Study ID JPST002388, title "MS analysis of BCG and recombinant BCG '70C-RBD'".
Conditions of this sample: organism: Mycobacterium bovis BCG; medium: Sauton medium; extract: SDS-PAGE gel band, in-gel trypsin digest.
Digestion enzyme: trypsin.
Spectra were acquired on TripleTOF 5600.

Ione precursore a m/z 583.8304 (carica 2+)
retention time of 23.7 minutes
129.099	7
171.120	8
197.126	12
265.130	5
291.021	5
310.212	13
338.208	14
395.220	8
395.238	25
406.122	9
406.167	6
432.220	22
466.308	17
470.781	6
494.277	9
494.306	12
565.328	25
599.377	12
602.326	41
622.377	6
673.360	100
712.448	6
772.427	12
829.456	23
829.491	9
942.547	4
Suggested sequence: (-17.03)-QLIGVAGLGAER (99%)
Mods: cyclisation to pyroglutamate on the N-terminus; Elemental formula: C51H87N15O16; Monoisotopic mass: 1165.6455 Da; Error: +0.6 ppm; Intensity explained: 67%; Bonds covered: 6 of 11; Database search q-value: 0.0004; Neutral mass: 1165.646 Da; Residues the ladder does not order: Q1-L2, G7-L8, G9-R12
Identified fragments: 432.220 [y4], 602.326 [y6], 673.360 [y7], 772.427 [y8], 829.456 [y9], 942.547 [y10], 338.208 [b3], 494.306 [b5], 565.328 [b6], 197.126 [a2], 310.212 [a3]